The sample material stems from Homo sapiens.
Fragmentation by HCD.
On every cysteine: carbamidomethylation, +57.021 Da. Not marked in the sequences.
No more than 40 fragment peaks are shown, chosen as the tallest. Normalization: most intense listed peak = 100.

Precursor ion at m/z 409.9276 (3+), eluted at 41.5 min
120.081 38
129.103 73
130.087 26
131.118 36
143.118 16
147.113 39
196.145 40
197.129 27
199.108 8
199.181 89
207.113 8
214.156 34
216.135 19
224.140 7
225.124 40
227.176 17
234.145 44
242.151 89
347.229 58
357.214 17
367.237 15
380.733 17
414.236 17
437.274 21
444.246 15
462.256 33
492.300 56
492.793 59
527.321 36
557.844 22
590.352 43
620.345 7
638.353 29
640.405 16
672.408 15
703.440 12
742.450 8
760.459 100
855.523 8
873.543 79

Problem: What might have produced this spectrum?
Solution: ILQIGIKDISK
Probability: 99%
Other contenders: none

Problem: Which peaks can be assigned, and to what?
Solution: y1-H2O 129.103 | y1-NH3 130.087 | y1 147.113 | a2 199.181 | int LQ-CO 214.156 | y2-H2O 216.135 | b2 227.176 | y2 234.145 | int LQ 242.151 | y3 347.229 | int IKD 357.214 | y7(2+) 380.733 | int GIKD 414.236 | y8(2+) 437.274 | y4-H2O 444.246 | y4 462.256 | y9-H2O(2+) 492.300 | y9-NH3(2+) 492.793 | y10(2+) 557.844 | y5 590.352 | y6 703.440 | y7-H2O 742.450 | y7 760.459 | y8-H2O 855.523 | y8 873.543

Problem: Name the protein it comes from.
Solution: Cytochrome P450 2C9 (CYP2C9, P11712), residues 42 to 52.